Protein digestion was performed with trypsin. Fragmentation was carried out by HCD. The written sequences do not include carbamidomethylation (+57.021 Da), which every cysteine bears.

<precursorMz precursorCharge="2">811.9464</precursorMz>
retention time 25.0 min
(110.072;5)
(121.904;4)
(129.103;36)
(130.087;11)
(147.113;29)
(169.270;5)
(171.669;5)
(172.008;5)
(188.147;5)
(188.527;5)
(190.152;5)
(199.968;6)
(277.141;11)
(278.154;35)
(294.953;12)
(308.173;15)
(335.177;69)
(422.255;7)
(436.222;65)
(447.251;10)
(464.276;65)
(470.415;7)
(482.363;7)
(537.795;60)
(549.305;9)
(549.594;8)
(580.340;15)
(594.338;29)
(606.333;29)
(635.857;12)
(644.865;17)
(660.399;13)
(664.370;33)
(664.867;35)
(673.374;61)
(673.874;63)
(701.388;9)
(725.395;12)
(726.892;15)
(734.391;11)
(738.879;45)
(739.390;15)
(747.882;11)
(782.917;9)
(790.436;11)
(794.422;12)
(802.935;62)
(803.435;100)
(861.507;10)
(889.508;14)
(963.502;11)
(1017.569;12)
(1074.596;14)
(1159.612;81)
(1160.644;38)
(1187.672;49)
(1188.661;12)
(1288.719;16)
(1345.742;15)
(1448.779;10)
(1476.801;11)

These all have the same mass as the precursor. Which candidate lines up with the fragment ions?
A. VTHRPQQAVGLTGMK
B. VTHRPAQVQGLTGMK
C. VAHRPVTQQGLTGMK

C.

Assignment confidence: secure
Assignments: imm H = 110.07, y1-H2O+ = 129.10, y1-NH3+ = 130.09, y1+ = 147.11, y2+ = 278.15, b3+ = 308.17, y3+ = 335.18, y4+ = 436.22, b4-NH3+ = 447.25, b4+ = 464.28, b10++ = 537.80, y5+ = 549.31, b11++ = 594.34, y6+ = 606.33, b12-H2O++ = 635.86, b12++ = 644.87, b6+ = 660.40, b13-H2O++ = 664.37, b13-NH3++ = 664.87, b13++ = 673.37, b13++ isotope = 673.87, y13++ = 726.89, y7+ = 734.39, prec-H2O++ = 802.94, prec-NH3++ = 803.44, a8+ = 861.51, b8+ = 889.51, y9+ = 963.50, b9+ = 1017.57, b10+ = 1074.60, y11+ = 1159.61, b11+ = 1187.67, b12+ = 1288.72, b13+ = 1345.74, a14+ = 1448.78, b14+ = 1476.80